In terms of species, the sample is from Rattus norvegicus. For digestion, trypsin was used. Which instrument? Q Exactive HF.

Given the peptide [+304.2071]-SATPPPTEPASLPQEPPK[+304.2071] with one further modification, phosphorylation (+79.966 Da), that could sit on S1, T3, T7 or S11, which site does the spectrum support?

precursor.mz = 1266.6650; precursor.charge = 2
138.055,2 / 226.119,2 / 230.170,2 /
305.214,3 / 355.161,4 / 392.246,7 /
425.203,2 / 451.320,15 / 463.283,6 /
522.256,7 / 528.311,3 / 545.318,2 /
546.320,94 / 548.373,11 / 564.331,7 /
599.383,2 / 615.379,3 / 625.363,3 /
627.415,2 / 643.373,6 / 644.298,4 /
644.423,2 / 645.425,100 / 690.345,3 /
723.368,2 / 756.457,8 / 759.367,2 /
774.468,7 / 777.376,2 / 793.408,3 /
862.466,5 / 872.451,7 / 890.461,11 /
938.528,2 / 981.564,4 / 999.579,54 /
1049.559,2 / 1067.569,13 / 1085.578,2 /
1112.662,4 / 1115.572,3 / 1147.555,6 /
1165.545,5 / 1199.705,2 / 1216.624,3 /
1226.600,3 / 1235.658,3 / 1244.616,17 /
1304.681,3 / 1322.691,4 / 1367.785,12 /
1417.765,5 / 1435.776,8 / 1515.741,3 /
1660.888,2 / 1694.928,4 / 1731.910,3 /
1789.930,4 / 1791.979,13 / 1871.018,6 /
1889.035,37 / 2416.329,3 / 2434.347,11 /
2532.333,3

The assignment to T3 agrees with b1+ at 392.246 and b2+ at 463.283, while the assignment to S1 does not. Supporting ion data: b3+ at 644.298, y14+ at 1791.979 and y15+ at 1889.035. Fit: T3, not T7. Ion evidence (y10+ at 1367.785, y14+ at 1791.979 and y15+ at 1889.035) fits T3, not S11. It is on T3, making the peptide [+304.2071]-SAT[+79.9663]PPPTEPASLPQEPPK[+304.2071].

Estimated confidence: secure, 99%
Assigned peaks: {"451.320": "y1+", "548.373": "y2+", "645.425": "y3+", "774.468": "y4+", "999.579": "y6+", "1112.662": "y7+", "1199.705": "y8+", "1367.785": "y10+", "1694.928": "y13+", "1791.979": "y14+", "1889.035": "y15+", "392.246": "b1+", "463.283": "b2+", "644.298": "b3+", "1165.545": "b8+", "627.415": "y3-H2O+", "756.457": "y4-H2O+", "981.564": "y6-H2O+", "1871.018": "y15-H2O+", "546.320": "b3-H3PO4+", "643.373": "b4-H3PO4+", "938.528": "b7-H3PO4+", "1067.569": "b8-H3PO4+", "1235.658": "b10-H3PO4+", "1322.691": "b11-H3PO4+", "1435.776": "b12-H3PO4+", "1515.741": "b12-H2O+", "1660.888": "b14-H3PO4+", "1789.930": "b15-H3PO4+", "2532.333": "precursor+", "226.119": "int PQ", "355.161": "int PQE", "425.203": "int PPTE", "522.256": "int PPPTE", "305.214": "cleaved tag"}